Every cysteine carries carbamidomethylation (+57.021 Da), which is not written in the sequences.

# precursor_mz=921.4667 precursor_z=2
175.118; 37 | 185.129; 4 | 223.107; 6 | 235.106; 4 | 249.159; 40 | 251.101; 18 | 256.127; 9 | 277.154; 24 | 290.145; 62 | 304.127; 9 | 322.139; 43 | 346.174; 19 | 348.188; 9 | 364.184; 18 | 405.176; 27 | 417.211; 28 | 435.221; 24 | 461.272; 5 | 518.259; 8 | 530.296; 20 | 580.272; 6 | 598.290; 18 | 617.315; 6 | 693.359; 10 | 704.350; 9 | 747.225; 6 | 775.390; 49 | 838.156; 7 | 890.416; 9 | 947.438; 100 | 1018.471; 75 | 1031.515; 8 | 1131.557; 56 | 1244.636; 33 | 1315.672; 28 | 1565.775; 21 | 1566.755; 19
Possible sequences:
- YISYALLAGDASVLDDR | almost certain, 99%
PTMs: none; Chemical formula: C82H128N20O28; Calculated mass: 1840.9207 Da; Precursor error: -1.0 ppm; Intensity explained: 89%; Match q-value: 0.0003; Observed mass: 1840.919 Da; Order not fixed by the main ion series: Y1-I2
Fragment annotation:
| m/z | ion |
|---|---|
| 175.118 | y1+ |
| 185.129 | internal-AL |
| 223.107 | internal-SY-CO |
| 235.106 | internal-YA |
| 249.159 | a2+ |
| 251.101 | internal-SY |
| 277.154 | b2+ |
| 290.145 | y2+ |
| 304.127 | internal-SYA-H2O |
| 322.139 | internal-SYA |
| 346.174 | b3-H2O+ |
| 348.188 | internal-YAL |
| 364.184 | b3+ |
| 405.176 | y3+ |
| 435.221 | internal-ISYA |
| 461.272 | internal-YALL |
| 518.259 | y4+ |
| 580.272 | b5-H2O+ |
| 598.290 | b5+ |
| 617.315 | y5+ |
| 693.359 | b6-H2O+ |
| 704.350 | y6+ |
| 775.390 | y7+ |
| 890.416 | y8+ |
| 947.438 | y9+ |
| 1018.471 | y10+ |
| 1131.557 | y11+ |
| 1244.636 | y12+ |
| 1315.672 | y13+ |
| 1565.775 | y15+ |

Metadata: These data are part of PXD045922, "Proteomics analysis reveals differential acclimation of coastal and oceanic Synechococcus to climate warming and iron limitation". Recorded for this sample: organism: Synechococcus sp; material: cells; medium: Aquil synthetic seawater. The protease used was trypsin. For these measurements the instrument was Q Exactive.